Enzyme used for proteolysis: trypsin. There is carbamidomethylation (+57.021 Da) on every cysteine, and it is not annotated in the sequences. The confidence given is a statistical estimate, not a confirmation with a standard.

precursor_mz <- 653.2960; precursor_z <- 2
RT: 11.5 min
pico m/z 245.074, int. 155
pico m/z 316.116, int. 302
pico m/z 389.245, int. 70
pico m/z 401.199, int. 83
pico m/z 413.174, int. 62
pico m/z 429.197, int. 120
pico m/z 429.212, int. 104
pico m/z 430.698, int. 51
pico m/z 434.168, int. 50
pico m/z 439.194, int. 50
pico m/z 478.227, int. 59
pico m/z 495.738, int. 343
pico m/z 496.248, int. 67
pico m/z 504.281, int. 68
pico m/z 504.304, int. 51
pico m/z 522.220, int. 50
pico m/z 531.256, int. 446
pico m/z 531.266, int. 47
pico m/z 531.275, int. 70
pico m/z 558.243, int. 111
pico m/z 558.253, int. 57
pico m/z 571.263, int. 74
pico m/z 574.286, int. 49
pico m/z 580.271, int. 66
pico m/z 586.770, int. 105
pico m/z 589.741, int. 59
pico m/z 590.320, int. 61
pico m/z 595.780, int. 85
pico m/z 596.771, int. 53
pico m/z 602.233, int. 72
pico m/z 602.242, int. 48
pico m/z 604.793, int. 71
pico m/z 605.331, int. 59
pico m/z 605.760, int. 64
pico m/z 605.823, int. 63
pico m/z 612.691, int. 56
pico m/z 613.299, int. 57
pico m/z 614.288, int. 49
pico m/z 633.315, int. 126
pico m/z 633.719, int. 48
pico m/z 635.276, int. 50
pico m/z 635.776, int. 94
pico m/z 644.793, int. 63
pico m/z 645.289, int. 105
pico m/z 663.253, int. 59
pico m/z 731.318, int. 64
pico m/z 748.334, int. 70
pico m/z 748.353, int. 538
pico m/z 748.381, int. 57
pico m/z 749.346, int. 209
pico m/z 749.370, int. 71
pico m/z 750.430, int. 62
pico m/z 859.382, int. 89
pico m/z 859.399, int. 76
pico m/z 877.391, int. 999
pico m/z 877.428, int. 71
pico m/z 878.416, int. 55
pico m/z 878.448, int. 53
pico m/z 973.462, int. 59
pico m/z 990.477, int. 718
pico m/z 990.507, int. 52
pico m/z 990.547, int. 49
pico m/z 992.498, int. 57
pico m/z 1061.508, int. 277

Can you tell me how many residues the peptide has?
11 amino acid residues.

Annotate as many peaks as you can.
{"b2": 245.074, "b3": 316.116, "y3": 389.245, "b4": 429.197, "y7(2+)": 439.194, "y8(2+)": 495.738, "y4": 504.281, "y9(2+)": 531.256, "b5": 558.243, "y10-H2O(2+)": 586.770, "y10(2+)": 595.780, "y5": 633.315, "parent-NH3(2+)": 644.793, "y6-NH3": 731.318, "y6": 748.353, "y7-H2O": 859.382, "y7": 877.391, "y8-NH3": 973.462, "y8": 990.477, "y9": 1061.508}

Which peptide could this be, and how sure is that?
DEALEDEDNKK
Estimated probability: 99%

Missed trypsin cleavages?
The peptide has 1, after K10.

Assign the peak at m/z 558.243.
m/z 558.243: b5, the first 5 residues (DEALE), charge 1+.

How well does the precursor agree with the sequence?
The mass error is +3.2 ppm, as the calculated m/z is 653.2939.